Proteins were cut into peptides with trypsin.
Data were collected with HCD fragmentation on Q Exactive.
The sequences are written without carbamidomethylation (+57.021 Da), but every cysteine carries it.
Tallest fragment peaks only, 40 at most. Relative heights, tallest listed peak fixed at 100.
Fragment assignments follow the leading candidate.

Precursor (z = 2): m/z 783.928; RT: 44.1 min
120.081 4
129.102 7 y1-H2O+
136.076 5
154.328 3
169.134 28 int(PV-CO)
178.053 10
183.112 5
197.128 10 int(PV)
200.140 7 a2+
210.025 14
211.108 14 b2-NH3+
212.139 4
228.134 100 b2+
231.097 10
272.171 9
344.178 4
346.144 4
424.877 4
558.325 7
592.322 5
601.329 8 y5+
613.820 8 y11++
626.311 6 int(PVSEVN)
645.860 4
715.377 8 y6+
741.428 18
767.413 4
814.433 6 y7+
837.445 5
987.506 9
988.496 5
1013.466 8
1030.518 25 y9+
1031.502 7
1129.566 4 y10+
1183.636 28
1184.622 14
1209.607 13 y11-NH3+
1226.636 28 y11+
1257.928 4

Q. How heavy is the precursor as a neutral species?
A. By the relation M = (m/z − 1.00728) × 2, M is 1565.841 Da.

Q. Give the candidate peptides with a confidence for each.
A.
- LNIPVSEVNPR[Deamidated]EAK, 0.85
- anything else, 0.15

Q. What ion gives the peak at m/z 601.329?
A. The peak at m/z 601.329 comes from y5+, that is, the last 5 residues (PREAK), charge 1+.

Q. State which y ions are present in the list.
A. y5, y6, y7, y9, y10 and y11.

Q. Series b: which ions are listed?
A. b2.

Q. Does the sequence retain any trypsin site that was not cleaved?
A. There are none.